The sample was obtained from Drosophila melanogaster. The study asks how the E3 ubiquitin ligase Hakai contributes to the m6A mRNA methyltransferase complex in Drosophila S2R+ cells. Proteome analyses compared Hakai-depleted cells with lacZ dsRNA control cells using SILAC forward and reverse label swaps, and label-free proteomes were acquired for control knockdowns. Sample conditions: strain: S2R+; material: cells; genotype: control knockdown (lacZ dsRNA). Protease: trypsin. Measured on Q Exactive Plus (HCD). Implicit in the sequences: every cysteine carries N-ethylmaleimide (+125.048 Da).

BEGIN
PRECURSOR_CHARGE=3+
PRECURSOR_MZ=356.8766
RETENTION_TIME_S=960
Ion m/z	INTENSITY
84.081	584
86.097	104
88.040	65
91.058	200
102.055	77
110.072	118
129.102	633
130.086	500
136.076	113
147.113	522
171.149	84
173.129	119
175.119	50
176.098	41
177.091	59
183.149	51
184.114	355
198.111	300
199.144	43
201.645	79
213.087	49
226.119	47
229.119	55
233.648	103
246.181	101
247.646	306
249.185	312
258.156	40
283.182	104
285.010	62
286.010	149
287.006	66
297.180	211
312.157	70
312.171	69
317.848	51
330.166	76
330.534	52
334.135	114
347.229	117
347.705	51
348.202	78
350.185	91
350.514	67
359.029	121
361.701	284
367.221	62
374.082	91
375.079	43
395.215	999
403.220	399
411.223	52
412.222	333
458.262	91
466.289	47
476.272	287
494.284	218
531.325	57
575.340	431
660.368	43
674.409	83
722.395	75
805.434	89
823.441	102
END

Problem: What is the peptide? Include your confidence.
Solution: RTHVVETVK
Confidence: 0.99

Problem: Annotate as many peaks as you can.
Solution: Imm-K-NH3 (84.081), Imm-E (102.055), Imm-H (110.072), y1-H2O (129.102), y1-NH3 (130.086), y1 (147.113), int VV-CO (171.149), b3++ (198.111), int VV (199.144), int VE (229.119), y2 (246.181), b4++ (247.646), b2 (258.156), b5++ (297.180), int VET-H2O (312.157), int VET (330.166), y3 (347.229), b6++ (361.701), a3 (367.221), b3 (395.215), b7-H2O++ (403.220), b7++ (412.222), y4-H2O (458.262), a4 (466.289), y4 (476.272), b4 (494.284), y5 (575.340), y6 (674.409), b6 (722.395), b7-H2O (805.434), b7 (823.441)